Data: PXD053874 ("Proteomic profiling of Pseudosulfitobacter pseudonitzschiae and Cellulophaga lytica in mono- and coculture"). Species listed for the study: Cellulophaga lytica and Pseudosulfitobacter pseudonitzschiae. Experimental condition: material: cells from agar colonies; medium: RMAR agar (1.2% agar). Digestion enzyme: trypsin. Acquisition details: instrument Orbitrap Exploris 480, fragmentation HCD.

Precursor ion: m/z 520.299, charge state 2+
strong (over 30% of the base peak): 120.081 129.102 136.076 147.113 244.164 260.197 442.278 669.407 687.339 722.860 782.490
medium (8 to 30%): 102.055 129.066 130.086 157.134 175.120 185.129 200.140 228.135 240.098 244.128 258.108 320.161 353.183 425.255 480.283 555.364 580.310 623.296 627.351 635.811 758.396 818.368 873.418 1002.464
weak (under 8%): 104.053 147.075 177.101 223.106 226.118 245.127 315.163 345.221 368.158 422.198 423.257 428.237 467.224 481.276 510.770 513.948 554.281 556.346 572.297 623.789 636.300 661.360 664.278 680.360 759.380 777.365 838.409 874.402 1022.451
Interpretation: EQLNIPVAR
ID confidence: 99%
PTMs: none | Elemental formula: C45H78N14O14 | Share of listed intensity explained: 29% | Cleavages seen: 6 of 8 | Protein: RNA polymerase, sigma 54 subunit, RpoN (Celly_1832, F0RC21) | Residues: 470-478 | Species: Cellulophaga lytica | Measured neutral mass: 1038.583 Da | Order not fixed by the main ion series: E1-Q2, V7-A8
Peaks accounted for: 442.278 y4, 669.407 y6, 782.490 y7, 240.098 b2-H2O, 555.364 y5, 258.108 b2, 102.055 a1, 353.183 b3-H2O, 175.120 y1, 580.310 b5-H2O, 425.255 y4-NH3, 467.224 b4-H2O, 345.221 y3
Likely co-fragmented peptide: IAKDKEDMFGYIK (3+), giving 147.113 y1, 185.129 b2, 260.197 y2, 480.283 y4, 556.346 b5, 627.351 y5, 758.396 y6, 873.418 y7, 1002.464 y8